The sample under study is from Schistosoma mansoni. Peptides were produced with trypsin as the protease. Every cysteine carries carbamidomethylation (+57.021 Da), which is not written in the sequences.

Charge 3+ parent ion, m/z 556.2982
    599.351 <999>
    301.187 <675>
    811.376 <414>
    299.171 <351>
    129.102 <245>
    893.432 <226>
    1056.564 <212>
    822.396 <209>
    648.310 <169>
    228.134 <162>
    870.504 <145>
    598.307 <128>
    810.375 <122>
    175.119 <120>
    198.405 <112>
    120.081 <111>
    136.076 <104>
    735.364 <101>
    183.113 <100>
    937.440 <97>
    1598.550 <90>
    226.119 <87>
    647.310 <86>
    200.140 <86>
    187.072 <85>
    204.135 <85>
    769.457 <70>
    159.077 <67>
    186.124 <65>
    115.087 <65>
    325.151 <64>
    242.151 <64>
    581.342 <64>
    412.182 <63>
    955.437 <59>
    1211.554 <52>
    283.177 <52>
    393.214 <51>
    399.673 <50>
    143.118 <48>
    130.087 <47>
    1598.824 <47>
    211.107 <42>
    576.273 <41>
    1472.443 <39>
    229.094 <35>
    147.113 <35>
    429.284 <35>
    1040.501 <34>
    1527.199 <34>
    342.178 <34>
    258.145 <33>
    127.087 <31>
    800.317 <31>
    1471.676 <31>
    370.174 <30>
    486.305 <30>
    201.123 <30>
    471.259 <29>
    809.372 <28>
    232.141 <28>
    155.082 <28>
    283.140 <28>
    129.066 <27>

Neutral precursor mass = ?
That works out to 1665.873 Da: (m/z − 1.00728) × 3.

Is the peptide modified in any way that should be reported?
Yes, it is modified: oxidation on P13.

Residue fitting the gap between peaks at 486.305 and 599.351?
A residue mass of 113.048, that of proline (P) with oxidation, matches the observed gap of 113.046.

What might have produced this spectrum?
AGLSGPQGETGLP[+15.9949]GKPGK
Confidence in the match: 90%
Alternative assignments: -

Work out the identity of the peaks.
147.113 [y1], 204.135 [y2], 301.187 [y3], 429.284 [y4], 486.305 [y5], 599.351 [y6], 769.457 [y8], 870.504 [y9], 1056.564 [y11], 129.066 [b2], 242.151 [b3], 129.102 [y1-H2O], 130.087 [y1-NH3], 186.124 [y2-H2O], 283.177 [y3-H2O], 937.440 [b11-H2O], 258.145 [int. GLS], 283.140 [int. GPQ], 299.171 [int. P[+15.9949]GK], 370.174 [int. SGPQ], 412.182 [int. PQGE]

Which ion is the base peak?
Identity of m/z 599.351: y6 - the last 6 residues (PGKPGK), charge 1+.

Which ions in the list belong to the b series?
b2 and b3.

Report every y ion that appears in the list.
y1, y2, y3, y4, y5, y6, y8, y9 and y11.